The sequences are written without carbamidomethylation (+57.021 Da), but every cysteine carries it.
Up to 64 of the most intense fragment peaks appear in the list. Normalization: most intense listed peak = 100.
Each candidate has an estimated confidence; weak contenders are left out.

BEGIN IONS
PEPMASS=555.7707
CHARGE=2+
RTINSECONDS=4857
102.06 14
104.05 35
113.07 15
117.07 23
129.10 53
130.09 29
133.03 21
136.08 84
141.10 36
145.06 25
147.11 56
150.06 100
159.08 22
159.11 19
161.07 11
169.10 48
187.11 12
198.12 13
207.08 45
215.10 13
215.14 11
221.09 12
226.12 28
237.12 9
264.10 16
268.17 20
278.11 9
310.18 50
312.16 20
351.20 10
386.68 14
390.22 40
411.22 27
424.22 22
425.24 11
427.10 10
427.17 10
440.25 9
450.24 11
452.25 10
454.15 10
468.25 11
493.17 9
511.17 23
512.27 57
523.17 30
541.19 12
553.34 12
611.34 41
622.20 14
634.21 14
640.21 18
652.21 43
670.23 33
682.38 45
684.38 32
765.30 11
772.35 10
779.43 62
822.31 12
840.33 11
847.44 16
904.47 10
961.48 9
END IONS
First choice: KPDVIMYGGM (confidence 99%)
Modifications: none; Chemical formula: C49H79N11O14S2; Calculated mass: 1109.5249 Da; Mass error: +1.7 ppm; Intensity explained: 29%; Bonds covered: 6 of 9; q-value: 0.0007; Termini: one end was not made by the enzyme; Order not shown by the fragments: K1-V4
Assigned peaks:
150.06: y1+
136.08: imm(Y)
207.08: y2+
104.05: imm(M)
684.38: b6+
424.22: b7++
312.16: internal-PDV
268.17: b5-H2O++
847.44: b7+
264.10: y3+
553.34: b5+
425.24: internal-PDVI
904.47: b8+
427.17: y4+
961.48: b9+
278.11: internal-YGG
440.25: b4+

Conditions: Proteins were subjected to digestion with trypsin. Instrument used: Q Exactive HF. Fragmentation used: HCD.